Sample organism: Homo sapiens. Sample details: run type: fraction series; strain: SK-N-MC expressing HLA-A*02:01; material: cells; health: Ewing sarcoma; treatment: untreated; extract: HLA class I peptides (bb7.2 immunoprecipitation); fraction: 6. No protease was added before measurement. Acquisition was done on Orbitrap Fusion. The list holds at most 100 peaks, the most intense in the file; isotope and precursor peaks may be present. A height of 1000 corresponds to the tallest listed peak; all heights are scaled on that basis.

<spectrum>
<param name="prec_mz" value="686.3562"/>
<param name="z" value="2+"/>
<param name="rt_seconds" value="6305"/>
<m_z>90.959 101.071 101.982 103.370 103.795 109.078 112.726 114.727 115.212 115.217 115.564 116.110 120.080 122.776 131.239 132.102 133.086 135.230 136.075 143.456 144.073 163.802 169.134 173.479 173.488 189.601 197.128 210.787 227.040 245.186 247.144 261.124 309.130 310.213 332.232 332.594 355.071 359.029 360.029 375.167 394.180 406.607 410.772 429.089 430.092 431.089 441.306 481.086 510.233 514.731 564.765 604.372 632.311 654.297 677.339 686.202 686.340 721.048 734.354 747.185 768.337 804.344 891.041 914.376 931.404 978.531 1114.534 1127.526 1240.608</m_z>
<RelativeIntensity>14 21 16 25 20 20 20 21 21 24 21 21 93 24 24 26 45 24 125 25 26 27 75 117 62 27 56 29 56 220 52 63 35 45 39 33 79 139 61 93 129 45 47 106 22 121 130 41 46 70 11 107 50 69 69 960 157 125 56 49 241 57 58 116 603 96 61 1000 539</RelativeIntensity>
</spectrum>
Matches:
1. FVM[Oxidation]PYNYPVLL | high, 99%
Modifications: oxidation on M3 | Elemental formula: C68H98N12O16S | Calculated mass: 1370.6944 Da | Backbone bonds with an ion: 7 of 10 | Residues whose order the peaks leave open: F1-V2, P4-Y5, P8-V9
Peak identities: y1 at 132.102; y2 at 245.186; y4 at 441.306; y5 at 604.372; y8 at 978.531; b2 at 247.144; b3 at 394.180; b5 at 654.297; b6 at 768.337; b7 at 931.404; b9 at 1127.526; b10 at 1240.608; b7-NH3 at 914.376; internal-PV-CO at 169.134; internal-PV at 197.128; internal-PY at 261.124; internal-PVL at 310.213; internal-PYN at 375.167; internal-PYNYPV at 734.354; imm F at 120.080; imm Y at 136.075